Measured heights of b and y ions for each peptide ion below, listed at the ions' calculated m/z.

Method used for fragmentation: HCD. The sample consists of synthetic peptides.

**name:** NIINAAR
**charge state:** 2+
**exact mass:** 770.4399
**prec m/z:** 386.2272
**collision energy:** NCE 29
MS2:
175.119   11 <y1>
228.134   17 <b2>
246.156   2 <y2>
317.193   5 <y3>
341.218   1 <b3>
431.236   34 <y4>
544.320   100 <y5>
657.404   3 <y6>
//

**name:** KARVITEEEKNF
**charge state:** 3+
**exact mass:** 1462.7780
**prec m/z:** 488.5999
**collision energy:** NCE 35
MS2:
166.086   100 <y1>
280.129   29 <y2>
284.700   17 <b5^2+>
335.224   10 <b6^2+>
356.240   10 <b3>
399.745   12 <b7^2+>
408.224   26 <y3>
455.309   10 <b4>
464.267   17 <b8^2+>
528.788   19 <b9^2+>
537.267   14 <y4>
568.393   19 <b5>
592.835   17 <b10^2+>
632.830   10 <y10^2+>
649.857   14 <b11^2+>
666.309   10 <y5>
668.349   19 <y11^2+>
669.441   5 <b6>
795.352   7 <y6>
798.483   12 <b7>
896.400   5 <y7>
927.526   14 <b8>
1056.568   24 <b9>
//

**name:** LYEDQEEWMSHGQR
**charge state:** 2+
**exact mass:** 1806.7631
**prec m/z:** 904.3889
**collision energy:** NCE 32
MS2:
175.119   27 <y1>
277.155   62 <b2>
303.178   11 <y2>
360.199   74 <y3>
406.197   11 <b3>
451.208   3 <y7^2+>
497.258   55 <y4>
515.730   3 <y8^2+>
521.224   15 <b4>
580.251   4 <y9^2+>
584.290   100 <y5>
644.280   10 <y10^2+>
649.283   6 <b5>
701.794   17 <y11^2+>
715.330   82 <y6>
766.315   17 <y12^2+>
778.325   7 <b6>
847.847   15 <y13^2+>
901.410   88 <y7>
907.368   6 <b7>
1030.452   66 <y8>
1093.447   2 <b8>
1159.495   54 <y9>
1224.488   3 <b9>
1287.553   25 <y10>
1402.580   38 <y11>
1448.579   2 <b11>
1531.623   30 <y12>
1694.686   3 <y13>
//

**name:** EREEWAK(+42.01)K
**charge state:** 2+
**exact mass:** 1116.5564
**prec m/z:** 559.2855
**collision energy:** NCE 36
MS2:
147.113   60 <y1>
286.151   10 <b2>
317.218   79 <y2>
388.255   21 <y3>
415.194   10 <b3>
494.764   19 <y7^2+>
544.236   53 <b4>
574.335   12 <y4>
703.377   4 <y5>
730.315   47 <b5>
801.353   100 <b6>
832.420   6 <y6>
971.458   54 <b7>
//

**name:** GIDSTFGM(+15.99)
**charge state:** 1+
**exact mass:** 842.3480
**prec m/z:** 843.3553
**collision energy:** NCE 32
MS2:
166.053   52 <y1>
171.113   18 <b2>
223.075   100 <y2>
286.140   41 <b3>
370.143   80 <y3>
471.191   14 <y4>
474.219   13 <b5>
//

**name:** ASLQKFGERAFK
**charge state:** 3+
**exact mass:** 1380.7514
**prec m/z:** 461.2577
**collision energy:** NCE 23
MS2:
147.113   14 <y1>
159.076   32 <b2>
261.163   6 <y4^2+>
272.160   2 <b3>
354.195   5 <y6^2+>
400.219   5 <b4>
427.730   17 <y7^2+>
491.777   38 <y8^2+>
509.277   2 <b9^2+>
521.319   1 <y4>
544.796   2 <b10^2+>
555.806   60 <y9^2+>
612.348   100 <y10^2+>
618.330   19 <b11^2+>
655.864   58 <y11^2+>
707.383   3 <y6>
854.452   3 <y7>
982.547   1 <y8>
//

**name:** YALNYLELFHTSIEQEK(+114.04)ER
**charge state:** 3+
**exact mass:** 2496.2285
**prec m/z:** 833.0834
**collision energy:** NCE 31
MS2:
175.119   8 <y1>
235.108   100 <b2>
304.162   4 <y2>
348.192   15 <b3>
462.235   13 <b4>
523.267   1 <y7^2+>
546.299   10 <y3>
617.307   2 <y9^2+>
625.298   8 <b5>
675.342   11 <y4>
685.837   26 <y10^2+>
726.862   1 <b12^2+>
759.371   14 <y11^2+>
803.401   18 <y5>
815.913   18 <y12^2+>
880.434   38 <y13^2+>
932.443   25 <y6>
936.976   53 <y14^2+>
1018.508   40 <y15^2+>
1045.527   10 <y7>
1075.529   52 <y16^2+>
1132.071   33 <y17^2+>
1132.559   94 <y8>
1167.590   13 <y18^2+>
1233.607   31 <y9>
1370.666   19 <y10>
1517.734   9 <y11>
1630.818   3 <y12>
//

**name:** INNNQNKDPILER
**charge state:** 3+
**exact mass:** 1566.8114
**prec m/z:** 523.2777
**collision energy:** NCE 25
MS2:
175.119   4 <y1>
228.134   12 <b2>
304.162   3 <y2>
314.195   24 <y5^2+>
342.177   1 <b3>
417.246   21 <y3>
435.756   2 <y7^2+>
471.225   18 <b8^2+>
492.777   4 <y8^2+>
519.752   4 <b9^2+>
530.330   7 <y4>
556.807   2 <y9^2+>
584.279   1 <b5>
613.828   9 <y10^2+>
627.382   49 <y5>
670.849   56 <y11^2+>
698.322   1 <b6>
727.871   100 <y12^2+>
742.409   9 <y6>
941.444   8 <b8>
984.547   1 <y8>
//

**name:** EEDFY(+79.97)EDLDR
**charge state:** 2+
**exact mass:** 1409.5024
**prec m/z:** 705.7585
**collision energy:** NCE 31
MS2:
175.119   54 <y1>
290.146   21 <y2>
403.230   36 <y3>
518.257   28 <y4>
519.202   38 <y7^2+>
647.299   69 <y5>
890.329   100 <y6>
1037.398   34 <y7>
1152.425   54 <y8>
//

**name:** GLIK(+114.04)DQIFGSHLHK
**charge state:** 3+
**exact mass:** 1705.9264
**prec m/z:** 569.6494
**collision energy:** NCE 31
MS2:
147.113   26 <y1>
171.113   24 <b2>
284.172   20 <y2>
339.688   7 <y6^2+>
397.256   10 <y3>
413.222   14 <y7^2+>
526.335   7 <b4>
534.315   10 <y4>
591.307   29 <y10^2+>
621.347   12 <y5>
655.846   7 <b11^2+>
678.368   67 <y6>
712.388   100 <b12^2+>
768.918   75 <y12^2+>
769.420   74 <b6>
825.437   98 <y7>
882.504   11 <b7>
938.521   13 <y8>
1181.606   12 <y10>
//

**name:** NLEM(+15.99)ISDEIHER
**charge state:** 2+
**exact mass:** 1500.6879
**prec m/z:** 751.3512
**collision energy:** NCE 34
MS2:
175.119   21 <y1>
228.134   41 <b2>
304.162   14 <y2>
357.177   28 <b3>
441.220   28 <y3>
443.207   4 <y7^2+>
499.749   4 <y8^2+>
504.212   17 <b4>
554.305   19 <y4>
573.266   5 <y9^2+>
617.296   2 <b5>
637.788   4 <y10^2+>
683.347   33 <y5>
694.330   2 <y11^2+>
798.374   26 <y6>
885.406   100 <y7>
998.490   50 <y8>
1061.482   3 <b9>
1145.526   16 <y9>
1274.568   13 <y10>
//

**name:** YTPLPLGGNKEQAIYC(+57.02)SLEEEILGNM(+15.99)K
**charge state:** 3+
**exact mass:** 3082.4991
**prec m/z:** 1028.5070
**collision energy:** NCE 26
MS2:
147.113   5 <y1>
265.118   36 <b2>
294.148   14 <y2>
362.171   18 <b3>
408.191   21 <y3>
465.213   100 <y4>
475.255   32 <b4>
572.308   5 <b5>
578.297   57 <y5>
596.300   2 <y10^2+>
649.841   2 <b12^2+>
685.392   2 <b6>
691.381   32 <y6>
719.831   4 <y12^2+>
741.901   5 <b14^2+>
742.413   11 <b7>
801.363   5 <y13^2+>
820.423   25 <y7>
823.433   4 <b15^2+>
913.478   4 <b9>
949.466   34 <y8>
1003.506   2 <b18^2+>
1078.509   46 <y9>
1132.549   4 <b20^2+>
1170.615   4 <b11>
1191.593   16 <y10>
1197.070   4 <b21^2+>
1200.064   11 <y21^2+>
1253.612   2 <b22^2+>
1256.607   5 <y22^2+>
1278.625   30 <y11>
1298.674   4 <b12>
1305.133   61 <y23^2+>
1369.711   7 <b13>
1410.201   11 <y25^2+>
1438.655   27 <y12>
1482.795   9 <b14>
1601.719   21 <y13>
1645.858   4 <b15>
1714.803   5 <y14>
//